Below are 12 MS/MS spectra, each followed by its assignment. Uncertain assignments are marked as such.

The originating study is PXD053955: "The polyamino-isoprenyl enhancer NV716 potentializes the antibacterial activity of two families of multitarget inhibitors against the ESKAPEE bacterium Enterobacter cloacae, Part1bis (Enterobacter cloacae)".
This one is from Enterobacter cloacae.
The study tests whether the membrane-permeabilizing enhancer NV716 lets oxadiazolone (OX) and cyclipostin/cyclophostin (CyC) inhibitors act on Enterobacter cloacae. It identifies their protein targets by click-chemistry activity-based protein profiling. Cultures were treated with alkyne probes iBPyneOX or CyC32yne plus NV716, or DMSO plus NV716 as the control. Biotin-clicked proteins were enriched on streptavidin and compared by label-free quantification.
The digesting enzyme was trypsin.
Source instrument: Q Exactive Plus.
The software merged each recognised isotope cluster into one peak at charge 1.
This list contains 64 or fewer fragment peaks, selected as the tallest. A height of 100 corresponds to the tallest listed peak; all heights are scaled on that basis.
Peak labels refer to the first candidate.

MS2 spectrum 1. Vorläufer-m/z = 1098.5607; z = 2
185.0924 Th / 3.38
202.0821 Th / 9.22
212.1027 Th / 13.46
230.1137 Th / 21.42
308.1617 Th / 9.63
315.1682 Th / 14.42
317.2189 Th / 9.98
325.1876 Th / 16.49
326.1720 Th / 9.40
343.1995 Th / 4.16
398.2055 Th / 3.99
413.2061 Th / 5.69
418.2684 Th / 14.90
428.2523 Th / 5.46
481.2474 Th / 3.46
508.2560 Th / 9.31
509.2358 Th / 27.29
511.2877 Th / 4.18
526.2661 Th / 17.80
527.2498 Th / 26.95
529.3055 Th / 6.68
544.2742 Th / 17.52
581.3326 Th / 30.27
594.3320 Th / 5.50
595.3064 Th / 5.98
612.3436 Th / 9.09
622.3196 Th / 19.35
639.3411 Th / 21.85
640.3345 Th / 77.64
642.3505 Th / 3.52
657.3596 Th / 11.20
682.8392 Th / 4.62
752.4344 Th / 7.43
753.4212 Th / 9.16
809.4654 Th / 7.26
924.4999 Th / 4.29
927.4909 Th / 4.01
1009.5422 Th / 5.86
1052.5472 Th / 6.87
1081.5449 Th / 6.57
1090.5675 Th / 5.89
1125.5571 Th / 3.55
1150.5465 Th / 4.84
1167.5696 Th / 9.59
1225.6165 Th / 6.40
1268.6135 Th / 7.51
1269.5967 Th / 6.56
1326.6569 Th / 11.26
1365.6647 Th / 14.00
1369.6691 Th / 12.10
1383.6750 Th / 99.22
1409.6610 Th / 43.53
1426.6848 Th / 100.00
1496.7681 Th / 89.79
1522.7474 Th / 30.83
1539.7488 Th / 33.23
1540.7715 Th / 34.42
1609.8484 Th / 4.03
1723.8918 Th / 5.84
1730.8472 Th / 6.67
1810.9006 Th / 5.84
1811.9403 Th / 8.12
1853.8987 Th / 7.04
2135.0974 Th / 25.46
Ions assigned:
317.2189,y3 +GLK
418.2684,y4 +T
581.3326,y5 +Y
752.4344,y6 +K[+43.0058]
809.4654,y7 +G
1052.5472,y9 +EN
1167.5696,y10 +D
1268.6135,y11 +T
1369.6691,y12 +T
1426.6848,y13 +G
230.1137,b2 +QT
343.1995,b3 +I
544.2742,b5 +SN
657.3596,b6 +I
1150.5465,y10-NH3
1409.6610,y13-NH3
1522.7474,y14-NH3
212.1027,b2-H2O
325.1876,b3-H2O
326.1720,b3-NH3
413.2061,b4-NH3
526.2661,b5-H2O
527.2498,b5-NH3
639.3411,b6-H2O
640.3345,b6-NH3
753.4212,b7-NH3
202.0821,internal-SN
315.1682,internal-ISN
428.2523,internal-ISNI
Putative peptide: QTISNIIGTTDENGK[+43.0058]YTGLK - highly likely

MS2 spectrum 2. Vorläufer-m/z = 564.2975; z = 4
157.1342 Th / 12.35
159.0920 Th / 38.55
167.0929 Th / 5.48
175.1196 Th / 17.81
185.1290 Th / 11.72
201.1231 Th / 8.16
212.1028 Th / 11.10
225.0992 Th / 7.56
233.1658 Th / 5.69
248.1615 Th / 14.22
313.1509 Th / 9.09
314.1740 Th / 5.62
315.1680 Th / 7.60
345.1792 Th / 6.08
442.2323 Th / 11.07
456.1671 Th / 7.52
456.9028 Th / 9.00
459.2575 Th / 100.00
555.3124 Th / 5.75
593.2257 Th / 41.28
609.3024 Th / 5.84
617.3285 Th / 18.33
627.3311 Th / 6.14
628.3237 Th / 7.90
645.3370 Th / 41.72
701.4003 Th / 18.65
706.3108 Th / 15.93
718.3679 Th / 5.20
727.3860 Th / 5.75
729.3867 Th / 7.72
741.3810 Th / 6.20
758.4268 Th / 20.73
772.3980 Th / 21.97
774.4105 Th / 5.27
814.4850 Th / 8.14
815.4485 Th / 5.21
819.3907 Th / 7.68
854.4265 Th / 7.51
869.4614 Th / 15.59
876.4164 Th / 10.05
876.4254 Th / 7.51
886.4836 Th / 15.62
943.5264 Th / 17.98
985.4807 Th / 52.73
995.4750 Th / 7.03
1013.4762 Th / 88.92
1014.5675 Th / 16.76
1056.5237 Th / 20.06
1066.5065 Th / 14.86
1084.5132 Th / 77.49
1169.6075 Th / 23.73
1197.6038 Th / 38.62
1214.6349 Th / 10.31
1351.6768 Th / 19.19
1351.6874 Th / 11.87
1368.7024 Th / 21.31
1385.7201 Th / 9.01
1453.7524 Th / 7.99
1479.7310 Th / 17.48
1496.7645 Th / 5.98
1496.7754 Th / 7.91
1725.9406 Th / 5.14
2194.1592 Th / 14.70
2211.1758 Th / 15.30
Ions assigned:
248.1615,y2 +TK
459.2575,y4 +PN
645.3370,y5 +W
758.4268,y6 +L
886.4836,y7 +Q
225.0992,b2 +HS
456.1671,b4 +C[+57.0215]A
593.2257,b5 +H
706.3108,b6 +L
819.3907,b7 +L
876.4164,b8 +G
1013.4762,b9 +H
1084.5132,b10 +A
1197.6038,b11 +I
1368.7024,b12 +K[+43.0058]
456.9028,b12+++
1496.7645,b13 +Q
345.1792,y3-NH3
442.2323,y4-NH3
627.3311,y5-H2O
869.4614,y7-NH3
995.4750,b9-H2O
1066.5065,b10-H2O
1351.6768,b12-NH3
1479.7310,b13-NH3
985.4807,a9
1056.5237,a10
1169.6075,a11
157.1342,internal-AI-CO
185.1290,internal-AI
212.1028,internal-PN
313.1509,internal-PNT
159.0920,immonium W
Putative peptide: HSC[+57.0215]AHLLGHAIK[+43.0058]QLWPNTK - highly likely

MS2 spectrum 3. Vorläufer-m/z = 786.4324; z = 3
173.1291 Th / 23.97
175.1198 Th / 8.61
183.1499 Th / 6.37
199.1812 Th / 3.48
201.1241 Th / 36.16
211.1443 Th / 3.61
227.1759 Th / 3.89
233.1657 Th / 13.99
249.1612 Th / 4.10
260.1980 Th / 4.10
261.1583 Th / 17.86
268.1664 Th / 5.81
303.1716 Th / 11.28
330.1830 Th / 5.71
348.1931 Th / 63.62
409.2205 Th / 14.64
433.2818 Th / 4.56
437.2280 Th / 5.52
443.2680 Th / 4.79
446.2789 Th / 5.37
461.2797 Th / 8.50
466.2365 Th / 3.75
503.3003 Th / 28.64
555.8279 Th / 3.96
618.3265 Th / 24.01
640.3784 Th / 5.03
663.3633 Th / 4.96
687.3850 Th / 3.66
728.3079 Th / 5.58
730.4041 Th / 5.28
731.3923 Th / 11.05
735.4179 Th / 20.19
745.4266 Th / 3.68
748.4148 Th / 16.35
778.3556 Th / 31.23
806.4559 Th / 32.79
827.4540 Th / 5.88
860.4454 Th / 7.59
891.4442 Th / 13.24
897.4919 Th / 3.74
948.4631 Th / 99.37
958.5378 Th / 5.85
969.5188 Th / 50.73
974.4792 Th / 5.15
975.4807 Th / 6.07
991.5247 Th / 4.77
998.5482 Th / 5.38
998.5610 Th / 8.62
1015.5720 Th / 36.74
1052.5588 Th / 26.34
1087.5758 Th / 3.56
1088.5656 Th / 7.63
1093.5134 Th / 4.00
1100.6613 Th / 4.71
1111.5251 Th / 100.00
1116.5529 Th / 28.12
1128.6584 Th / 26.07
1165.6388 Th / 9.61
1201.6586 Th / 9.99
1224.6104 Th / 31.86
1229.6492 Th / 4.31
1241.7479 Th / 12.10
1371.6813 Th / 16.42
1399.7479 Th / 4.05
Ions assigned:
175.1198,y1 +R
409.2205,y3 +FS
735.4179,y6 +NLV
806.4559,y7 +A
969.5188,y8 +Y
1116.5529,y9 +M[+15.9949]
1229.6492,y10 +L
1399.7479,y12 +GL
437.2280,b3 +QK[+43.0058]H
748.4148,b6 +PTI
1015.5720,b9 +PIG
1128.6584,b10 +L
1241.7479,b11 +L
1052.5588,y9-CH4SO
1165.6388,y10-CH4SO
730.4041,b6-H2O
731.3923,b6-NH3
827.4540,b7-H2O
998.5482,b9-NH3
555.8279,b10-H2O++
860.4454,b15-NH3++
1100.6613,a10
268.1664,internal-PIG
Putative peptide: QK[+43.0058]HPTIPIGLLM[+15.9949]YANLVFSR - more likely than not / [+43.0058]-QKHPTIPIGLLM[+15.9949]YANLVFSR - less likely

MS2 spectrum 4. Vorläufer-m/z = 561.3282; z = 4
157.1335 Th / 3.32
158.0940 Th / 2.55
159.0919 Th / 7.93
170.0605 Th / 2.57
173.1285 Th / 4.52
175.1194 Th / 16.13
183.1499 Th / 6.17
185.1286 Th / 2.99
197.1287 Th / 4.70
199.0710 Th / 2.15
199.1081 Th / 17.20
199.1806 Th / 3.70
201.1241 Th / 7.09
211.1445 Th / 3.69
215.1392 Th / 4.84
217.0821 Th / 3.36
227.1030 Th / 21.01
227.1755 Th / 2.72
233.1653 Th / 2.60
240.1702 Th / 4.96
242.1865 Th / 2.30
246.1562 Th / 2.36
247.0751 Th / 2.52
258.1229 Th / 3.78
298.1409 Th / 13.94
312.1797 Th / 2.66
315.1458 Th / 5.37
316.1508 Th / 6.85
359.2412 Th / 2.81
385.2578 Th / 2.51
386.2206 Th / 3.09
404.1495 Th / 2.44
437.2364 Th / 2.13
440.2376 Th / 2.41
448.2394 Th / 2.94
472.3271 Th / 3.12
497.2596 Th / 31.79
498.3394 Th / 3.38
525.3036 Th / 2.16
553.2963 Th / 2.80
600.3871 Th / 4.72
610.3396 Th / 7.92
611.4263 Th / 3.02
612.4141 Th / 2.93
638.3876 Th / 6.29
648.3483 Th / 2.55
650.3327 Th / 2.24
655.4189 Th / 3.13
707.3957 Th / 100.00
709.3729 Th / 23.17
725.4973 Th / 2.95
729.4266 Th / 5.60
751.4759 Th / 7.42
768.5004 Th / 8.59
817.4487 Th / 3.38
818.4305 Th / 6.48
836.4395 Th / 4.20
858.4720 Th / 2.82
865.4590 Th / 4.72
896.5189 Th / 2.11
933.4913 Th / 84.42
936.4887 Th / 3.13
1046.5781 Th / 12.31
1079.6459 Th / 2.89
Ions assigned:
175.1194,y1 +R
312.1797,y2 +H
440.2376,y4 +GA
497.2596,y5 +G
610.3396,y6 +L
707.3957,y7 +P
836.4395,y8 +E
933.4913,y9 +P
1046.5781,y10 +I
242.1865,b2 +LK
655.4189,b5 +ELK[+43.0058]
768.5004,b6 +L
158.0940,y1-NH3
818.4305,y8-H2O
638.3876,b5-NH3
751.4759,b6-NH3
1079.6459,b9-H2O
173.1285,internal-TV-CO
183.1499,internal-IP-CO
199.0710,internal-DT-H2O
199.1081,internal-PE-CO
199.1806,internal-LI-CO
201.1241,internal-TV
211.1445,internal-IP
217.0821,internal-DT
227.1030,internal-PE
227.1755,internal-LI
298.1409,internal-DTV-H2O
316.1508,internal-DTV
Putative peptide: LKELK[+43.0058]LIDTVIPEPLGGAHR - highly likely

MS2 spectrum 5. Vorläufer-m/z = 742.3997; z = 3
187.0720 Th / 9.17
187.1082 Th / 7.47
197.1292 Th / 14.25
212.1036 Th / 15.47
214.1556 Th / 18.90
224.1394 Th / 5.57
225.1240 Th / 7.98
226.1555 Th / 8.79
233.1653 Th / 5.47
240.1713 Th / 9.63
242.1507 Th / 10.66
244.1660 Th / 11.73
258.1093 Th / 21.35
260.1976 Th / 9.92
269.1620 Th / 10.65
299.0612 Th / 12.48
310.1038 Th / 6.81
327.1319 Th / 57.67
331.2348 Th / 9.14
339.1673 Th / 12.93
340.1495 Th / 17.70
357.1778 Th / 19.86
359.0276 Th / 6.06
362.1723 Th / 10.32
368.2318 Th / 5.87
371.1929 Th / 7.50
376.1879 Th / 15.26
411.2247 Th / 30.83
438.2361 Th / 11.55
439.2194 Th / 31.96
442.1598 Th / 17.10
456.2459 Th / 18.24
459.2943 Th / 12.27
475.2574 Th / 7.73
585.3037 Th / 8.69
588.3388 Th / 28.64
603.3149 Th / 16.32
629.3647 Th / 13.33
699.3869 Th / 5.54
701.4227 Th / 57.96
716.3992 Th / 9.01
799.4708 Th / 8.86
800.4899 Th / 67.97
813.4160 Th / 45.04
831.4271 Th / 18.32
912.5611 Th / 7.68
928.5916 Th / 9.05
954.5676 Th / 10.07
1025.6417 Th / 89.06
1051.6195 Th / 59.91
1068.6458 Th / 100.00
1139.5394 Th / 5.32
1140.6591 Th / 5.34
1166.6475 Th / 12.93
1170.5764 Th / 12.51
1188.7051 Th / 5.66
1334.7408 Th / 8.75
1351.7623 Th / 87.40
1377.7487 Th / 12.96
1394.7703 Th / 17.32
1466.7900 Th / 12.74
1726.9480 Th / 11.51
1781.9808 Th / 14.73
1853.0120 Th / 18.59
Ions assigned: no assignments
Putative peptide: unknown

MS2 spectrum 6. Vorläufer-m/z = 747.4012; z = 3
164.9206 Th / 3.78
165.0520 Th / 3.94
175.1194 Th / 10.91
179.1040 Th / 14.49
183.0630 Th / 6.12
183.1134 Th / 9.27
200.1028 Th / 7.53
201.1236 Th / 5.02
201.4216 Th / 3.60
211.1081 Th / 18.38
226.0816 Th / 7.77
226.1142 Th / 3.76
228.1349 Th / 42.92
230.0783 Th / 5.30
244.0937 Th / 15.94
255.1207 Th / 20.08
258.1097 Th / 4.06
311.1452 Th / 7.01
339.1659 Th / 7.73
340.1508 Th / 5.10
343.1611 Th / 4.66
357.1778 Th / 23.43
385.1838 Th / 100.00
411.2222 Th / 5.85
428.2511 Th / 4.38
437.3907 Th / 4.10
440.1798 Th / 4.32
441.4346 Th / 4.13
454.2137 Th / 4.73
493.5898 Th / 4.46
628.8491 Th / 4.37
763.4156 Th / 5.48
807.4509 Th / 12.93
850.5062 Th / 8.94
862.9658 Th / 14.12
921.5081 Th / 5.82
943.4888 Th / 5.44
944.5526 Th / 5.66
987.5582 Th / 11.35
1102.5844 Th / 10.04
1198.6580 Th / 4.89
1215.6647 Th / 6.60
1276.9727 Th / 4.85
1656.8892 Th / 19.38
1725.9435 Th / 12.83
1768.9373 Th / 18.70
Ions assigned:
175.1194,y1 +R
850.5062,y6
987.5582,y7 +H
1102.5844,y8 +D
1215.6647,y9 +I
1656.8892,y13
228.1349,b2 +LN
357.1778,b3 +E
211.1081,b2-NH3
339.1659,b3-H2O
340.1508,b3-NH3
343.1611,internal-NEV
Putative peptide: LNEVQAQELIDHFIMK[+43.0058]IR - less likely

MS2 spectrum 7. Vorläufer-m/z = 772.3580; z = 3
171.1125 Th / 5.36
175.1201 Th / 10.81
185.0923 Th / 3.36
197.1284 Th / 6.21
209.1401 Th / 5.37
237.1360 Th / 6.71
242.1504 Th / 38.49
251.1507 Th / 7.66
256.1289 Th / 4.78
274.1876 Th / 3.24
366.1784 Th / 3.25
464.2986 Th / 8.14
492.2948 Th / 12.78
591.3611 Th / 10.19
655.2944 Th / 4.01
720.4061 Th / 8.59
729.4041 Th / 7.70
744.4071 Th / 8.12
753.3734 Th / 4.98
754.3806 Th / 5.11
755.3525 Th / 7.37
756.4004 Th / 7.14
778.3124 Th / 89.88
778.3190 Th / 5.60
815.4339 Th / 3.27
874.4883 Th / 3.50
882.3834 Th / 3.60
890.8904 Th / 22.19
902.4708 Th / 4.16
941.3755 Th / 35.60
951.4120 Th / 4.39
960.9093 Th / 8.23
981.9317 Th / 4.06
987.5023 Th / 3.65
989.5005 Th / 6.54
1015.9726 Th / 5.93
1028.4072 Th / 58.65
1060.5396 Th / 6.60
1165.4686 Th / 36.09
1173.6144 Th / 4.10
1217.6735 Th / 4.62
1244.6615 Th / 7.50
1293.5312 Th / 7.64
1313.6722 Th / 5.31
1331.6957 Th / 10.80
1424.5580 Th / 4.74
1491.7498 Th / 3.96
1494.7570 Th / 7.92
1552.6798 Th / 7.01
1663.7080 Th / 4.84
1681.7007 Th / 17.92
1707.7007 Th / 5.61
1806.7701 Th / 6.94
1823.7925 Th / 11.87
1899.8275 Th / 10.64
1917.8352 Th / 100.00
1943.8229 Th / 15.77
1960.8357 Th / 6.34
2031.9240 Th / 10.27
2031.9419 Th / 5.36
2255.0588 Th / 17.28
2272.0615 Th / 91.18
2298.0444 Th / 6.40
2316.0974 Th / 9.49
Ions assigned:
175.1201,y1 +R
778.3124,y5
941.3755,y6 +Y
1028.4072,y7 +S
1165.4686,y8 +H
1293.5312,y9 +Q
1424.5580,y10 +M
1823.7925,y13 +VEK[+43.0058]
1960.8357,y14 +H
242.1504,b3 +GAL
492.2948,b5 +LH
591.3611,b6 +V
720.4061,b7 +E
1707.7007,y12-NH3
1806.7701,y13-NH3
1943.8229,y14-NH3
874.4883,b8-NH3
464.2986,a5
209.1401,internal-HV-CO
237.1360,internal-HV
251.1507,internal-LH
366.1784,internal-HVE
Putative peptide: GALLHVEK[+43.0058]MQHSYPC[+57.0215]C[+57.0215]WR - highly likely

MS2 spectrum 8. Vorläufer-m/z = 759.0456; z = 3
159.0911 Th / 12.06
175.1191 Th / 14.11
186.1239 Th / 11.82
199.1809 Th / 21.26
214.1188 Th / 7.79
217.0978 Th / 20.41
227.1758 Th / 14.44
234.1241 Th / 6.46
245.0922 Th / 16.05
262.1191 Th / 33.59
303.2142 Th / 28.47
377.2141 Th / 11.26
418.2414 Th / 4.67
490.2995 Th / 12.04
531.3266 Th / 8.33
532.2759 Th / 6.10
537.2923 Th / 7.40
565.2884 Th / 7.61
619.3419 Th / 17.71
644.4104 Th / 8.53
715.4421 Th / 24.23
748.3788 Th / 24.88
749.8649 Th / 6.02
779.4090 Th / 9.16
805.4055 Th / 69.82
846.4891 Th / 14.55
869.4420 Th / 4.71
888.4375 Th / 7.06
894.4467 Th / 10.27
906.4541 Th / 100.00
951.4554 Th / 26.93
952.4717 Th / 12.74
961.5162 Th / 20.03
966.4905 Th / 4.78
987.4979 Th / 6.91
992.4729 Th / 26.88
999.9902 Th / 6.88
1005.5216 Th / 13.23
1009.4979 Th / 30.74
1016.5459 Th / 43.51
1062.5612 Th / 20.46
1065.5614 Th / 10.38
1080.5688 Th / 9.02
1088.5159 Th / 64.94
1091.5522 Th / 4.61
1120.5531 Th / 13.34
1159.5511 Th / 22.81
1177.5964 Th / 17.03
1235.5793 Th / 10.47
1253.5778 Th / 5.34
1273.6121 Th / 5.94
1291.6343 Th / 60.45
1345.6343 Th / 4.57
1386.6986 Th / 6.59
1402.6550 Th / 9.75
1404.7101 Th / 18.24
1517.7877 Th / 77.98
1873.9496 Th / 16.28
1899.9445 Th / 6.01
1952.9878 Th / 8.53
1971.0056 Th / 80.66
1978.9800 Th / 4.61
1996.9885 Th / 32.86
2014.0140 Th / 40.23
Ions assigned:
175.1191,y1 +R
377.2141,y3 +TT
490.2995,y4 +L
619.3419,y5 +E
748.3788,y6 +E
805.4055,y7 +G
906.4541,y8 +T
1005.5216,y9 +V
1120.5531,y10 +D
1235.5793,y11 +D
2014.0140,y18
262.1191,b2 +FN
888.4375,y8-H2O
1899.9445,y17-NH3
1996.9885,y18-NH3
245.0922,b2-NH3
1253.5778,b11-NH3
234.1241,a2
Putative peptide: FNPPKVEGK[+43.0058]DDVTGEELTTR - more likely than not / FNPPK[+43.0058]VEGKDDVTGEELTTR - less likely

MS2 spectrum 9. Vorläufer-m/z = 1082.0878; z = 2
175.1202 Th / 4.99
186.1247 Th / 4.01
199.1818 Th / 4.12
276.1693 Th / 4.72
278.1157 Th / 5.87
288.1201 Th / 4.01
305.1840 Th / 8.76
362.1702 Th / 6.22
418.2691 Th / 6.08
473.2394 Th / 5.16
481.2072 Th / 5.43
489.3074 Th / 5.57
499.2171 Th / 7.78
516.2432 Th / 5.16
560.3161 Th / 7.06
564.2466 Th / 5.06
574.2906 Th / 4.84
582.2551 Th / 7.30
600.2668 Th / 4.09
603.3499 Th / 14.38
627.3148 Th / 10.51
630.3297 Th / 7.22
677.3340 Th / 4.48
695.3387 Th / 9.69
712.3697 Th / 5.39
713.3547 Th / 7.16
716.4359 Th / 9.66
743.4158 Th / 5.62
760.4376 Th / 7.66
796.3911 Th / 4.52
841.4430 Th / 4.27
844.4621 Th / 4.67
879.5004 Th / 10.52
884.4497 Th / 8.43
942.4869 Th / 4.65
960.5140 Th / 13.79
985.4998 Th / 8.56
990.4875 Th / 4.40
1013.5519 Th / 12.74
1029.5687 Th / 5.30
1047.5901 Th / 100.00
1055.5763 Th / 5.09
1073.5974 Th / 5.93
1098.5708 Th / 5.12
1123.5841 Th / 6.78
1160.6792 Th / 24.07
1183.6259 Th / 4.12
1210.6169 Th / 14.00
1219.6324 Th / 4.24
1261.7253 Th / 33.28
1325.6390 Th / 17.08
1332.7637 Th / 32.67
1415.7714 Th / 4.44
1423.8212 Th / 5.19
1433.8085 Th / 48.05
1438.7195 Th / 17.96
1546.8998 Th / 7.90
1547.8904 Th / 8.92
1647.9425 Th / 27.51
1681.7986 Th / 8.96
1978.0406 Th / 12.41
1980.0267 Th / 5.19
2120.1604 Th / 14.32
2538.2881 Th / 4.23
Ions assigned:
305.1840,y3 +TGK
418.2691,y4 +L
489.3074,y5 +A
603.3499,y6 +N
716.4359,y7 +L
879.5004,y8 +Y
1047.5901,y10 +PA
1160.6792,y11 +L
1261.7253,y12 +T
1332.7637,y13 +A
1433.8085,y14 +T
1546.8998,y15 +L
1647.9425,y16 +T
288.1201,b3 +TGE
516.2432,b5 +GK[+43.0058]
186.1247,y2-H2O
499.2171,b5-NH3
600.2668,b6-NH3
712.3697,b7-H2O
713.3547,b7-NH3
884.4497,b9-H2O
985.4998,b10-H2O
630.3297,internal-PAYLNA
1547.8904,y15 isotope
Putative peptide: TGEGK[+43.0058]TLTATLPAYLNALTGK - highly likely

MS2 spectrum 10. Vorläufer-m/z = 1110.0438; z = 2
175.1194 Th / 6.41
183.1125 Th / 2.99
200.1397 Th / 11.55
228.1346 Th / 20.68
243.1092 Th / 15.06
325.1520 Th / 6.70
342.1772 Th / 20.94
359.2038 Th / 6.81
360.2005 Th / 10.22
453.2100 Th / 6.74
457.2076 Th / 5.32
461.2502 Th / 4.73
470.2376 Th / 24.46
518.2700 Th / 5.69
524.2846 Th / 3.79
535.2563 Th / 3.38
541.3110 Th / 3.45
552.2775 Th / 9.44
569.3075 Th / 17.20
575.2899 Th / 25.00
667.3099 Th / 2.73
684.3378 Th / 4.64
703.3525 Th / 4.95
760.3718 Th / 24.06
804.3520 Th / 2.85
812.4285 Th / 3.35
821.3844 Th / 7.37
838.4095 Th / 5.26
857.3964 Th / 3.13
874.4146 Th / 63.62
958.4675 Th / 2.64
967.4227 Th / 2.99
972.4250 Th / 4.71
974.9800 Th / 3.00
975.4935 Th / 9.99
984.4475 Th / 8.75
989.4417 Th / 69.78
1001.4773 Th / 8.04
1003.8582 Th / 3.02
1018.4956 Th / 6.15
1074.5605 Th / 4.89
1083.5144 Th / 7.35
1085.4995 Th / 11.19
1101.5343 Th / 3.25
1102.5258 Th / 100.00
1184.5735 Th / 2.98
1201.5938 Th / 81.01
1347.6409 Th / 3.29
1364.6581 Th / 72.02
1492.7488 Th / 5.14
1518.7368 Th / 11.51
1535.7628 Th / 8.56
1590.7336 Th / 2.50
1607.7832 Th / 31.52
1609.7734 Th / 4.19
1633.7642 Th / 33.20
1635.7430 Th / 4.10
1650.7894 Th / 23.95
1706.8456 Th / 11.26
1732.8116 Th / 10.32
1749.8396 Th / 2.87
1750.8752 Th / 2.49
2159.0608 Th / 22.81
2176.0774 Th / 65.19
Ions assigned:
175.1194,y1 +R
360.2005,y3 +GQ
461.2502,y4 +T
518.2700,y5 +G
575.2899,y6 +G
703.3525,y7 +Q
760.3718,y8 +G
874.4146,y9 +N
989.4417,y10 +D
1102.5258,y11 +L
1201.5938,y12 +V
1364.6581,y13 +Y
1535.7628,y14 +K[+43.0058]
1650.7894,y15 +D
1749.8396,y16 +V
228.1346,b2 +NL
342.1772,b3 +N
470.2376,b4 +Q
569.3075,b5 +V
684.3378,b6 +D
1018.4956,b8 +K[+43.0058]Y
857.3964,y9-NH3
972.4250,y10-NH3
1085.4995,y11-NH3
1184.5735,y12-NH3
1347.6409,y13-NH3
1518.7368,y14-NH3
1633.7642,y15-NH3
325.1520,b3-NH3
453.2100,b4-NH3
552.2775,b5-NH3
667.3099,b6-NH3
838.4095,b7-NH3
1001.4773,b8-NH3
200.1397,a2
541.3110,a5
1101.5343,p-NH3++
243.1092,internal-NQ
457.2076,internal-NQVD
Putative peptide: NLNQVDK[+43.0058]YVLDNGQGGTGQR - highly likely

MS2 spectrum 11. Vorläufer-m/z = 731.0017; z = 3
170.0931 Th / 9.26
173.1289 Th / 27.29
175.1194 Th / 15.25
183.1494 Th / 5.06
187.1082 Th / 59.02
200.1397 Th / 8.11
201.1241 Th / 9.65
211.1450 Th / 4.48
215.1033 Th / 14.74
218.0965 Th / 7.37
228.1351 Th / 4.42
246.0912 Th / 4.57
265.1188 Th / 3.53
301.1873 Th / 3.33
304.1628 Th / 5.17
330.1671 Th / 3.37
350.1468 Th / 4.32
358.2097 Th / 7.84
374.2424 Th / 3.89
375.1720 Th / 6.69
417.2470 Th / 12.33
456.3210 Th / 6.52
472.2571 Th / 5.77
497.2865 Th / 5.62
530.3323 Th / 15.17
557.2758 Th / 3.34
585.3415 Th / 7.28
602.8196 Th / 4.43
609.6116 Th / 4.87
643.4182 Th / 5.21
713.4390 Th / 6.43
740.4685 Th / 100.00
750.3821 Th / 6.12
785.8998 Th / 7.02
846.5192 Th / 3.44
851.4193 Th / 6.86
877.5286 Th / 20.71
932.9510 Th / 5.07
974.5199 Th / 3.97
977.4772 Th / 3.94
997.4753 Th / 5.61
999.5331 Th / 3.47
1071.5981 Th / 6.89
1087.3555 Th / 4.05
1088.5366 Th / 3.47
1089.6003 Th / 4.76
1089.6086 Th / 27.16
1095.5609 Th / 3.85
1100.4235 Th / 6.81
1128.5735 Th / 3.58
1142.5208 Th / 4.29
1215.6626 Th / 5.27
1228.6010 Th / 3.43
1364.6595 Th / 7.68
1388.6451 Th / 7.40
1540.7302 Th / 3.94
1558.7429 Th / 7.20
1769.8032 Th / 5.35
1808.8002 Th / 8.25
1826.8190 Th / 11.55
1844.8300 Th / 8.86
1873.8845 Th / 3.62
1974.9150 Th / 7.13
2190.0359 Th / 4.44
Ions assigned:
175.1194,y1 +R
304.1628,y2 +E
417.2470,y3 +L
530.3323,y4 +I
643.4182,y5 +I
740.4685,y6 +P
877.5286,y7 +H
1089.6086,y9 +PD
1228.6010,y10 +D[+23.9581]
215.1033,b2 +DV
1071.5981,y9-H2O
187.1082,a2
173.1289,internal-VT-CO
183.1494,internal-PI-CO
201.1241,internal-VT
211.1450,internal-PI
330.1671,internal-DTL
350.1468,internal-PDH
375.1720,internal-TLC[+57.0215]
Putative peptide: DVTTGDTLC[+57.0215]DPDHPIILER plus an aluminium ion in place of three protons (+23.958 Da), site not determined - highly likely

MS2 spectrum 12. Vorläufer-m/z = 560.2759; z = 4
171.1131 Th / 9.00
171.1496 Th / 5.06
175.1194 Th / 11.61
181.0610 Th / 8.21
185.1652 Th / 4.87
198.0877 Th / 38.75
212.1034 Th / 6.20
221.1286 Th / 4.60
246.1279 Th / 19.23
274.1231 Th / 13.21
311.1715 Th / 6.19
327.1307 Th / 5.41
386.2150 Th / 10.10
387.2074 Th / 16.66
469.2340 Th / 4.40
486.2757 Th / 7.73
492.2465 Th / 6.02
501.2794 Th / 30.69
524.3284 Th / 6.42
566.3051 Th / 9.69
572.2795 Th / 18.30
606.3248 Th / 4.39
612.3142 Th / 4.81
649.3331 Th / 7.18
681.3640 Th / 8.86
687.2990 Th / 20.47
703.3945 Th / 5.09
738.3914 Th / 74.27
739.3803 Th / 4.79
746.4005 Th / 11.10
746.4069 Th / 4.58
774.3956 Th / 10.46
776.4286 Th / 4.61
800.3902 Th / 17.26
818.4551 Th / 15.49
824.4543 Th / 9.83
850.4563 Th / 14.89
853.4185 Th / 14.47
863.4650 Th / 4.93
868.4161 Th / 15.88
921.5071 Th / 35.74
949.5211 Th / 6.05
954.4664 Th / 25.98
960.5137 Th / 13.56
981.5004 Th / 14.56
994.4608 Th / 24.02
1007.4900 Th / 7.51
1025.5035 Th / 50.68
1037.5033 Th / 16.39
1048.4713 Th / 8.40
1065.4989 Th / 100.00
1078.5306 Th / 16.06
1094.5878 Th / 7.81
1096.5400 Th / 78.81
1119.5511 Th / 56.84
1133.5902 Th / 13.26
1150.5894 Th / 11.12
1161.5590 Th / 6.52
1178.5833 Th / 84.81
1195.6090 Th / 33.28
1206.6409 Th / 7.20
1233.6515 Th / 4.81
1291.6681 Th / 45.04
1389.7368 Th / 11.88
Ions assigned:
175.1194,y1 +R
524.3284,y4 +HVL
824.4543,y6 +HY
921.5071,y7 +P
274.1231,b2 +C[+57.0215]I
387.2074,b3 +I
486.2757,b4 +V
1133.5902,y9-H2O
246.1279,a2
1119.5511,p++
Putative peptide: C[+57.0215]IIVPNDQM[+15.9949]ETPHYHVLR - about even / C[+57.0215]IIVPNDEM[+15.9949]QTPHYHVLR - less likely